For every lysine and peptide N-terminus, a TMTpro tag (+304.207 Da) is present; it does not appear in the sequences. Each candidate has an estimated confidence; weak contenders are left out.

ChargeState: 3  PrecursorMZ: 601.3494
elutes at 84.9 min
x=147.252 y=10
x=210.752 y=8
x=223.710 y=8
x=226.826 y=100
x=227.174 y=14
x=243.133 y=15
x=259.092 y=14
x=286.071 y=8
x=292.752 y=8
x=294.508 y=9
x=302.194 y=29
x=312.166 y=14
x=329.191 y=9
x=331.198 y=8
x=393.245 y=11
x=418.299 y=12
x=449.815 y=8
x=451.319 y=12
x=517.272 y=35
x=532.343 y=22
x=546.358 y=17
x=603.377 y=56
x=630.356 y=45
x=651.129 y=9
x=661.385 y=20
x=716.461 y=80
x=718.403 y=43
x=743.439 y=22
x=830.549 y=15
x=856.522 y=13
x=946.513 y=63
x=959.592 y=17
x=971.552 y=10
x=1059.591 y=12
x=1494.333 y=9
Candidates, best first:
1) LQDGIDILISTPGR 0.99
Mods: only the fixed ones
Chemical formula: C73[13C]7H137N19[15N]2O25
Explained intensity: 42%
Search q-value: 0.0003
Protein: ATP-dependent RNA helicase (B9G79_16720, A0A1Z3NC85)
Taxon: Bdellovibrio bacteriovorus
What each peak is: {"946.513": "b6", "630.356": "y6", "718.403": "b4", "517.272": "y5", "743.439": "y7", "661.385": "b3", "546.358": "b2", "312.166": "y3-17", "227.174": "int IL", "856.522": "y8", "1059.591": "b7", "418.299": "b1", "971.552": "y9", "329.191": "y3"}

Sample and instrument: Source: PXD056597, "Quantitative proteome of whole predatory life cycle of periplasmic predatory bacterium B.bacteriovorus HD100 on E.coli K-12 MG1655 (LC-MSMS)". The sample was obtained from Bdellovibrio bacteriovorus HD100. The sample: strain: HD100 and K-12 MG1655; material: cell pellet; genotype: wild type; medium: Ca/HEPES buffer. The sample was digested using trypsin. These spectra were measured on Orbitrap Fusion Lumos.